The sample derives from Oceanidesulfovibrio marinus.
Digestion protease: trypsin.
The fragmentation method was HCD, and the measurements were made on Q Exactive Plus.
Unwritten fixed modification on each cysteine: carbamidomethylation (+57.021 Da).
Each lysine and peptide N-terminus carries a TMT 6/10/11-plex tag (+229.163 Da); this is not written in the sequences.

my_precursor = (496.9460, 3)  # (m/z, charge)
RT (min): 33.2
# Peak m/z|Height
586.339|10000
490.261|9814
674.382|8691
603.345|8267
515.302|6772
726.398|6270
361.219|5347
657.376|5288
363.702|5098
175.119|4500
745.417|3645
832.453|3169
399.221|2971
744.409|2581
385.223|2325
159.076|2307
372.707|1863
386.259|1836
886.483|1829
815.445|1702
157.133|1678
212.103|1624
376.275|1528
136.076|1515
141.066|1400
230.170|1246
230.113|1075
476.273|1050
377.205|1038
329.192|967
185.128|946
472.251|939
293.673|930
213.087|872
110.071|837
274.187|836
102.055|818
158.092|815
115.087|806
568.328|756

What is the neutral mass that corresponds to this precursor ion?
That works out to 1487.816 Da: (m/z − 1.00728) × 3.

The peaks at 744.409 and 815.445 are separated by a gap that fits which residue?
That is a gap of 71.036, so it matches alanine (A) (residue mass 71.037).

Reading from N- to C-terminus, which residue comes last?
Arginine, written R.

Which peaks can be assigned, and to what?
[(175.119, "y1"), (274.187, "y2"), (361.219, "y3"), (490.261, "y4"), (603.345, "y5"), (674.382, "y6"), (745.417, "y7"), (832.453, "y8"), (386.259, "b2"), (515.302, "b3"), (586.339, "b4"), (657.376, "b5"), (744.409, "b6"), (815.445, "b7"), (886.483, "b8"), (158.092, "y1-NH3"), (472.251, "y4-H2O"), (568.328, "b4-H2O"), (726.398, "b6-H2O"), (141.066, "internal AS-H2O"), (157.133, "internal AL-CO"), (159.076, "internal AS"), (185.128, "internal AL"), (212.103, "internal AAS-H2O"), (230.113, "internal AAS"), (102.055, "E immonium"), (230.170, "intact tag")]

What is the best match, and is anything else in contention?
GVEAASAALESVR
Posterior probability: 0.99